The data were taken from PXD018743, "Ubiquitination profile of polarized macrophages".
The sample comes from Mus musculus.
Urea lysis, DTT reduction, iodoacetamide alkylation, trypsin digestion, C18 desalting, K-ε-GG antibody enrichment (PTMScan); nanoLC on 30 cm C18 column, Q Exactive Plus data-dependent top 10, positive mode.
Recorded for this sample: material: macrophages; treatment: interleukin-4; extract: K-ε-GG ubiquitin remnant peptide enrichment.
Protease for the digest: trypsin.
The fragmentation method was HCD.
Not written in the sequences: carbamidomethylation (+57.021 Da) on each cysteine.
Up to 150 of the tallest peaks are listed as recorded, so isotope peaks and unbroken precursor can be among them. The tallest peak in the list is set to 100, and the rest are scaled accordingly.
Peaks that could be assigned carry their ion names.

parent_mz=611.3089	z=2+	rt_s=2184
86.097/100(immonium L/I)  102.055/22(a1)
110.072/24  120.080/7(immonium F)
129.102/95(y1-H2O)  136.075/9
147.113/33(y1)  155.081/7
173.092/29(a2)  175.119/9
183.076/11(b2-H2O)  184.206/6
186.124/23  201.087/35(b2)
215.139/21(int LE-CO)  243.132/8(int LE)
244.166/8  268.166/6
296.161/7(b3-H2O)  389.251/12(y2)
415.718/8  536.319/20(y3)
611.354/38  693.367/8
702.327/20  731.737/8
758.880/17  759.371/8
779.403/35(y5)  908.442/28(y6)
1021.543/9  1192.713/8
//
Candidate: EALENEFK[+114.0429]K (near certain)
Modified residues: a diglycine remnant of ubiquitin on K8 | Formula: C53H84N14O19 | Calculated monoisotopic mass: 1220.6037 Da | Error: -0.4 ppm | Share of listed intensity explained: 68% | Taxon: Mus musculus | Precursor neutral mass: 1220.603 Da | Order taken from the database: E1-A2, N5-E6